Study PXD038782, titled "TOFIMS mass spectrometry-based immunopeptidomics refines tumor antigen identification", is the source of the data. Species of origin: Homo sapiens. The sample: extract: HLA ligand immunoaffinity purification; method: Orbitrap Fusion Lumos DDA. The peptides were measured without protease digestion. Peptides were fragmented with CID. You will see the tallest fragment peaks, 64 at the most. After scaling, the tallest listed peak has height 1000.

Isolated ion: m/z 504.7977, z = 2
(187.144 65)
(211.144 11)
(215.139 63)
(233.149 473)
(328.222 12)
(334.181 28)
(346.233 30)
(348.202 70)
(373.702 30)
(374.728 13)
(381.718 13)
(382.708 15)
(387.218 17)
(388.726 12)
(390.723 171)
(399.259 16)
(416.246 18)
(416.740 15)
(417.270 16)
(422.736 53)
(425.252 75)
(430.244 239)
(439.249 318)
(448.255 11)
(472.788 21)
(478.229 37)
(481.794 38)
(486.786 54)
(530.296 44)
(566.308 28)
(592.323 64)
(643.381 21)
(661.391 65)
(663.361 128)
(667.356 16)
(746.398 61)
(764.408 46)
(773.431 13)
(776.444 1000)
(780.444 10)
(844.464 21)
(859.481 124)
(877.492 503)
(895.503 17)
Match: LPHPFAITI (highly likely, 85%); alternatively LPHPFALTL (less likely, 15%)
The I/L forms fit the peaks equally well.
Modifications: none | Formula: C50H77N11O11 | Bond coverage: 7 of 8 | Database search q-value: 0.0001 | Residues the ladder does not order: P4-F5
Peak labels (best match):
- b2, 211.144
- y2-18, 215.139
- y2, 233.149
- y3-18, 328.222
- y3, 346.233
- b3, 348.202
- b7(2+), 388.726
- y7-18(2+), 390.723
- y4-18, 399.259
- y4, 417.270
- b8-18(2+), 430.244
- b8(2+), 439.249
- y8(2+), 448.255
- internal-PFAIT, 530.296
- b5, 592.323
- y6-18, 643.381
- y6, 661.391
- b6, 663.361
- b7, 776.444
- y7-18, 780.444
- b8-18, 859.481
- b8, 877.492
- y8, 895.503